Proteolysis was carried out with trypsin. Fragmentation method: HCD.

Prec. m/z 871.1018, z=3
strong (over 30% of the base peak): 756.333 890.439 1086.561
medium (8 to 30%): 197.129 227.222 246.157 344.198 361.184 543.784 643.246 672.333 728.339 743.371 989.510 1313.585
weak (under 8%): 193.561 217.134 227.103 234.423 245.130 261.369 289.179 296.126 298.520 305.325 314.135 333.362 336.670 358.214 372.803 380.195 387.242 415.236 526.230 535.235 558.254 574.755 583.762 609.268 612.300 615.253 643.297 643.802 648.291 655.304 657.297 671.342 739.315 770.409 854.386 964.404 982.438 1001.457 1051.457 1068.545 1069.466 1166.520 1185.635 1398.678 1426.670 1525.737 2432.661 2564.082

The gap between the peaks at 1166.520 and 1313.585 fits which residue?
The difference is 147.065, which corresponds to phenylalanine (F), residue mass 147.068.

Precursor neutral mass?
2610.284 Da, where the mass equals 3 times (m/z − 1.00728).

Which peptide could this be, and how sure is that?
1) FNDEHIPESPFLVPVFAPVDDAR (almost certain)

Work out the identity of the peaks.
[(197.13, "VP internal"), (217.13, "PF-CO internal"), (227.10, "PE internal"), (245.13, "PF internal"), (246.16, "y2+"), (296.13, "PES-H2O internal"), (314.14, "PES internal"), (336.67, "y6++"), (344.20, "PVF internal"), (358.21, "PFL internal"), (361.18, "y3+"), (380.20, "EHI internal"), (415.24, "PVFA internal"), (526.23, "b9-H2O++"), (535.24, "b9++"), (543.78, "y10++"), (558.25, "y5-NH3+"), (574.76, "b10-H2O++"), (583.76, "b10++"), (615.25, "a5+"), (643.25, "b5+"), (648.29, "b11-H2O++"), (655.30, "y6-NH3+"), (657.30, "b11++"), (671.34, "PESPFL internal"), (672.33, "y6+"), (728.34, "a6+"), (743.37, "y7+"), (756.33, "b6+"), (890.44, "y8+"), (982.44, "b8+"), (989.51, "y9+"), (1051.46, "b9-H2O+"), (1068.55, "b19++"), (1069.47, "b9+"), (1086.56, "y10+"), (1166.52, "b10+"), (1185.64, "y11+"), (1313.59, "b11+"), (1398.68, "a12+"), (1426.67, "b12+"), (1525.74, "b13+")]

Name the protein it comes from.
Filamin-B isoform X1 (flnba, A0AC58GU10), residues 2267 to 2289.

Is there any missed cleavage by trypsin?
No site was missed.

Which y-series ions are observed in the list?
y2, y3, y6, y7, y8, y9, y10 and y11.